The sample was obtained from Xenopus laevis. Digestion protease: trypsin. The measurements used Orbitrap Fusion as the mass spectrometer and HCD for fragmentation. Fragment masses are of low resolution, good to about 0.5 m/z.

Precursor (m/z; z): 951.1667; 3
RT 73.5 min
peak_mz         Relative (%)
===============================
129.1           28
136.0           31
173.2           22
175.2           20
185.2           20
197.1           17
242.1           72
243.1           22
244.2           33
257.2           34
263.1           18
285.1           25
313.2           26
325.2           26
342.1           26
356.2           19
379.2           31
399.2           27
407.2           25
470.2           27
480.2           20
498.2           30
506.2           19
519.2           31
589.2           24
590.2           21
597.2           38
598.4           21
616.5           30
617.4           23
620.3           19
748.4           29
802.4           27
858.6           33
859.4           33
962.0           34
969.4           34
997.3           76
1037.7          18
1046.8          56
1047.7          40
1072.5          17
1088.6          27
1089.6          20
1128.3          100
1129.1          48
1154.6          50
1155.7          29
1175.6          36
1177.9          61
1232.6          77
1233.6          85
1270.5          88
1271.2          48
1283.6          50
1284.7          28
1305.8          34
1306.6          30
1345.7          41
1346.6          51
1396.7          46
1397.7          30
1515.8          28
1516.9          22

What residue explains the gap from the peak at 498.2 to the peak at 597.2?
The peaks are 99.0 apart, matching valine (V) with residue mass 99.1.

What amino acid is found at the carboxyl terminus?
Lysine, K.

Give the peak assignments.
y4(2+) at 244.2, y5 at 616.5, y7 at 802.4, y10 at 1088.6, y11 at 1175.6, y12 at 1232.6, y13 at 1345.7, y15 at 1515.8, y15(3+) at 506.2, y19(2+) at 997.3, y20(2+) at 1046.8, y21(2+) at 1128.3, y22(2+) at 1177.9, y25(2+) at 1270.5, y26(2+) at 1305.8, b3 at 242.1, b4 at 313.2, b7 at 498.2, b8 at 597.2, b10 at 859.4, y2-H2O at 257.2, y20-H2O(2+) at 1037.7, b7-H2O at 480.2, a4 at 285.1, a5 at 342.1, a6 at 399.2, b2 or y1-H2O at 129.1, a7 or y4-NH3 at 470.2, imm Y at 136.0, y10+i at 1089.6, y15+i at 1516.9

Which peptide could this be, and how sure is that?
AGLAGGAVYVAYDQGLLGSGTQGEEVLKK - 99%